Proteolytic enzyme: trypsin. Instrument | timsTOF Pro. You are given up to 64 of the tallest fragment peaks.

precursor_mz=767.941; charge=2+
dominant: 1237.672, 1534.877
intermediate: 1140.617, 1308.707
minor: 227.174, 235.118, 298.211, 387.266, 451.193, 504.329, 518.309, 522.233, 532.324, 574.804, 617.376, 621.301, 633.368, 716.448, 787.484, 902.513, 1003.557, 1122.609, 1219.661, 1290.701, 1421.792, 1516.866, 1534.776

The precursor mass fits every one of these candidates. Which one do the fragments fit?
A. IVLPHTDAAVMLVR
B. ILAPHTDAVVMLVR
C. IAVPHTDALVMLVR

Answer: B
b and y ions matched: 5 for A, 16 for B and 5 for C.

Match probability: 99%
Assignments:
y3 +LVR	387.266
y4 +M	518.309
y5 +V	617.376
y6 +V	716.448
y7 +A	787.484
y8 +D	902.513
y9 +T	1003.557
y10 +H	1140.617
y11 +P	1237.672
y12 +A	1308.707
y13 +L	1421.792
b2 +IL	227.174
b3 +A	298.211
b5 +PH	532.324
b6 +T	633.368
b11^2	574.804
y10-18	1122.609
y11-18	1219.661
y12-18	1290.701
a5	504.329
p	1534.877
int. PH	235.118
int. PHTD	451.193
int. PHTDA	522.233
int. PHTDAV	621.301